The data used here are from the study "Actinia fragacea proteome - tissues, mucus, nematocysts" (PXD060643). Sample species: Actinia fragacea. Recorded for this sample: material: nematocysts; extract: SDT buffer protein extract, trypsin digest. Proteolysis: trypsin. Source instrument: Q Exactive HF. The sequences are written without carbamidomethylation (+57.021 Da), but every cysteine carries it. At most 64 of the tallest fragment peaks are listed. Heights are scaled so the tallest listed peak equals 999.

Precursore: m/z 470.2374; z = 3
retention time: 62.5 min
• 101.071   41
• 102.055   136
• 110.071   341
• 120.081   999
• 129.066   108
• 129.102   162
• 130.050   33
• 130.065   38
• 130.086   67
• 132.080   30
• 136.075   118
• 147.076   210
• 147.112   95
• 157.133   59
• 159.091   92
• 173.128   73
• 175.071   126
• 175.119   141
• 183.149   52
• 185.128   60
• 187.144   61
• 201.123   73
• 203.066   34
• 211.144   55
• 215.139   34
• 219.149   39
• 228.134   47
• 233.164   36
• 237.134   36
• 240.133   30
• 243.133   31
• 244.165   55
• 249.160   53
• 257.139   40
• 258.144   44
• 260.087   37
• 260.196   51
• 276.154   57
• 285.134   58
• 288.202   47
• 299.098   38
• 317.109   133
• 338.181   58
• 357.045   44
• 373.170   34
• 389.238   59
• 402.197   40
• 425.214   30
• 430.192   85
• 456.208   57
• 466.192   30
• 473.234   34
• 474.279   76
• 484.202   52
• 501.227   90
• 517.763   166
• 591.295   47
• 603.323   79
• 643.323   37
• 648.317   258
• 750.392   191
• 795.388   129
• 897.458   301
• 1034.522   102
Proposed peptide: DSNLALFGSDLEK
Match confidence: 0.50
Runners-up: DSNLALFGSDIEK (0.50)
Leucine and isoleucine cannot be told apart here.
Observed mass: 1407.690 Da
Marked peaks, assuming the first: y1 147.112 | y2 276.154 | y3 389.238 | y5 591.295 | y6 648.317 | y7 795.388 | b2 203.066 | b3 317.109 | b4 430.192 | b5 501.227 | y1-H2O 129.102 | y1-NH3 130.086 | y2-H2O 258.144 | b3-H2O 299.098 | b5-NH3 484.202 | a2 175.071 | a4 402.197 | a5 473.234 | internal GSD 260.087 | internal GSDL 373.170 | E immonium 102.055 | F immonium 120.081